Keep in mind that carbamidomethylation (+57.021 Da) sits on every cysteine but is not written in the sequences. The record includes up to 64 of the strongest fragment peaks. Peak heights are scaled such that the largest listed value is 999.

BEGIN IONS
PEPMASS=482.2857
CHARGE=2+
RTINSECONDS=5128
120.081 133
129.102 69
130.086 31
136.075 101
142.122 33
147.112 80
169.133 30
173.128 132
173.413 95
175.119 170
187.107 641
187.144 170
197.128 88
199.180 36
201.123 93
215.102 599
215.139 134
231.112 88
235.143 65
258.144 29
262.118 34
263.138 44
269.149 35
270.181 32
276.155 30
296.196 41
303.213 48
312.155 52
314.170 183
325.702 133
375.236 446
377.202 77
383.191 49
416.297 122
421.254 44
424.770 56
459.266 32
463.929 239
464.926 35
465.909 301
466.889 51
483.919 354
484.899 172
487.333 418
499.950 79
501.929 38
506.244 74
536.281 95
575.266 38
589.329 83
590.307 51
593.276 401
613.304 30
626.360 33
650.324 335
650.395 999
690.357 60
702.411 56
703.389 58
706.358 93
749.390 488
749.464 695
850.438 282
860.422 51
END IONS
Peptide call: ELSFARIK
Match confidence: 85%
PTMs: none; Precursor mass error: +2.0 ppm; Share of listed intensity explained: 11%; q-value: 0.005; Protein match: Pleckstrin homology-like domain family A member 3 (PHLDA3, Q9Y5J5); Residues: 52-59; Measured neutral mass: 962.557 Da; Order taken from the database: E1-F4, R6-I7
Matched peaks: 487.333 = y_4; 215.139 = a_2; 120.081 = imm(F); 416.297 = y_3; 147.112 = y_1; 129.102 = y_1-H2O; 312.155 = b_3-H2O; 130.086 = y_1-NH3

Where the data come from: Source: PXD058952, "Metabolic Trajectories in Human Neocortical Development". Sample source (organism): Homo sapiens. Enzyme: trypsin. The measurements used Orbitrap Fusion as the mass spectrometer and HCD for fragmentation.